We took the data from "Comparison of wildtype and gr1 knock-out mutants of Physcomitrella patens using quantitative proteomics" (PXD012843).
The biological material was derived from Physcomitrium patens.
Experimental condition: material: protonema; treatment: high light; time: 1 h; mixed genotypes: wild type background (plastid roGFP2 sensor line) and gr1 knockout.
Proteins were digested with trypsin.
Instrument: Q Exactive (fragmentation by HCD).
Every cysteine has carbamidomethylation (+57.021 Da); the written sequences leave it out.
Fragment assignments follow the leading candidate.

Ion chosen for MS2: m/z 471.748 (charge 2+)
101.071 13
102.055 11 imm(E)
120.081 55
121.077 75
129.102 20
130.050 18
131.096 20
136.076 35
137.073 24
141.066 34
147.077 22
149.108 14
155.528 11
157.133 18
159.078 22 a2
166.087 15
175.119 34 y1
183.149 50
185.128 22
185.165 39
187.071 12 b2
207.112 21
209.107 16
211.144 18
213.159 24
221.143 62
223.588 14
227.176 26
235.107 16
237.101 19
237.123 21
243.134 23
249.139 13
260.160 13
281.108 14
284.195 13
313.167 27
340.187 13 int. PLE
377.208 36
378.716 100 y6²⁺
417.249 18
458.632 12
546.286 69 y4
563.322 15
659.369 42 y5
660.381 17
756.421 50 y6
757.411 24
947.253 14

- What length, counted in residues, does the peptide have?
  The peptide is 8 residues long.

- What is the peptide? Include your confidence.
  ADPLELER
Chance of being right: 0.99

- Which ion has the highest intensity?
  The ion at m/z 378.716 is y6²⁺, corresponding to the last 6 residues (PLELER), charge 2+.

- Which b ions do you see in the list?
  b2.